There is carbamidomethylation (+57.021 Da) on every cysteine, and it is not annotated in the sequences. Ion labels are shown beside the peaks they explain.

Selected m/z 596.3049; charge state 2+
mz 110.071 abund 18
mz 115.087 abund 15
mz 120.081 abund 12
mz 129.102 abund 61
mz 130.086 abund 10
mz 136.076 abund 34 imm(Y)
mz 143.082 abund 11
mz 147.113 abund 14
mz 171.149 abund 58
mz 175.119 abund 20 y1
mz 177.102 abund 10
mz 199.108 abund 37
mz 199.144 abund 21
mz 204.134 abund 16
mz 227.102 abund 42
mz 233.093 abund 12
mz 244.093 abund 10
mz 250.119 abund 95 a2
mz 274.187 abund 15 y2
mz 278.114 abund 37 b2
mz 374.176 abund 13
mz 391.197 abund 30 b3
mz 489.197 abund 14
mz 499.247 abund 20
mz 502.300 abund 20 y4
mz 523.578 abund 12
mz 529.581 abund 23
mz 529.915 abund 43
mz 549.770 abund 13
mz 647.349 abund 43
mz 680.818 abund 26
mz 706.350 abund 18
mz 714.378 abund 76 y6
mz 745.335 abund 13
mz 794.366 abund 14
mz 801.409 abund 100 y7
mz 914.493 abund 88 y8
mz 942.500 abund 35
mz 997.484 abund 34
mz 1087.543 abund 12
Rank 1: NYLSPDVEVR
P(correct): 99%
Modifications: none; Intensity explained: 43%; Bonds covered: 6 of 9; Measured neutral mass: 1190.595 Da; Stretches of unproven order: N1-Y2, P5-D6, V7-E8

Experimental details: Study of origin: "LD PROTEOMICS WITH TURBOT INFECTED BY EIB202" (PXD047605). The sample is from Scophthalmus maximus. The peptides result from digestion with trypsin. Acquisition: HCD on Q Exactive HF.